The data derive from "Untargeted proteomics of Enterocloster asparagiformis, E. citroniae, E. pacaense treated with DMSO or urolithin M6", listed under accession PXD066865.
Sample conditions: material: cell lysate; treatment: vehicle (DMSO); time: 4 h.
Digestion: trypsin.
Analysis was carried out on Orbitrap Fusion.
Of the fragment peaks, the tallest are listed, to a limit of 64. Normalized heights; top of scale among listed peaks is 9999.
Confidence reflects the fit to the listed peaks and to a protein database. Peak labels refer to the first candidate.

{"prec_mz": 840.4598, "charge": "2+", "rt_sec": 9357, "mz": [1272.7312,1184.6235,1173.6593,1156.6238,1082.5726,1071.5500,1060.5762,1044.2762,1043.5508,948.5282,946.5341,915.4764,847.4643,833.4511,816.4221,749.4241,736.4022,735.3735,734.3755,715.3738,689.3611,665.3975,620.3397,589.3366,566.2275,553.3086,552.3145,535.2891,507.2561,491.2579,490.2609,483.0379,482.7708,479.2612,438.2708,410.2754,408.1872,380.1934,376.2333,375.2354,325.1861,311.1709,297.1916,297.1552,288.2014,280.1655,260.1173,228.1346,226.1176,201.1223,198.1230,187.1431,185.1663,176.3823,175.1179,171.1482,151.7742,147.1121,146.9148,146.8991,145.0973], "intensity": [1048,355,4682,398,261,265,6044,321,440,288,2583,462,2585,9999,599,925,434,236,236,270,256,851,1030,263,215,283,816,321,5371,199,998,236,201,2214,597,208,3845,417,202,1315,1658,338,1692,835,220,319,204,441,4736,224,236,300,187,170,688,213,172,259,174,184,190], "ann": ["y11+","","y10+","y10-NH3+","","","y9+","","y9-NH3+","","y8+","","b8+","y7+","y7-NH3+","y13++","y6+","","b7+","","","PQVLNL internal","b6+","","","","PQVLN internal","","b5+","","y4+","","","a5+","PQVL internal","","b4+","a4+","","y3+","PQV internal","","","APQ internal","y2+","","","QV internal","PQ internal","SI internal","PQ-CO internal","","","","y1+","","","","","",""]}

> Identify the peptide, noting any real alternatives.
(pyro)-QAPQVLNLPFVDSIR
Match probability: 99%

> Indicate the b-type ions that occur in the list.
b4, b5, b6, b7 and b8.

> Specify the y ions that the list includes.
y1, y2, y3, y4, y6, y7, y8, y9, y10, y11 and y13.

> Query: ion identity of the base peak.
m/z 833.4511 corresponds to y7+, i.e. the last 7 residues (PFVDSIR), charge 1+.

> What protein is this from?
Phosphoribosylaminoimidazolecarboxamide formyltransferase (WMQ36_25980, A0ABV1DDF9, Enterocloster hominis), residues 269 to 283.